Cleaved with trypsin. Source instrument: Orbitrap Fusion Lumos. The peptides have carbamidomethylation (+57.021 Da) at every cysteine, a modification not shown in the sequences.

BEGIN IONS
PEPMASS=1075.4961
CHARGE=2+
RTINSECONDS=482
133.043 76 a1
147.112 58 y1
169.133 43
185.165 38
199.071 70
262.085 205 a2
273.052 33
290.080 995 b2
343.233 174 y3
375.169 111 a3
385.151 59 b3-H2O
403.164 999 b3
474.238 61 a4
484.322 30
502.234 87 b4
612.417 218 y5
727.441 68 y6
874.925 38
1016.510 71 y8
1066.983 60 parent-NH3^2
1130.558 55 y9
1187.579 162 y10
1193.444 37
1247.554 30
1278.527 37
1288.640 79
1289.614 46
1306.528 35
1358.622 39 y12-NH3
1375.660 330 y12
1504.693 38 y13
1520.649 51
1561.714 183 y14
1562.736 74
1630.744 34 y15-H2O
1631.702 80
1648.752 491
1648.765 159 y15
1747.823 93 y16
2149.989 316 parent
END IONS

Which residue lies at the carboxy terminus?
It is lysine (K).

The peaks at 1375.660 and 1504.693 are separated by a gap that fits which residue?
The spacing comes out at 129.033. That corresponds to glutamate (E), residue mass 129.043.

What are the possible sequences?
CELVSGESTGNCEDRLPVK (99%)

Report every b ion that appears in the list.
b2, b3 and b4.

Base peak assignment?
The peak at m/z 403.164 belongs to b3, i.e. the first 3 residues (CEL), charge 1+.

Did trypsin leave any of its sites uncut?
1; cleavage was missed after R15.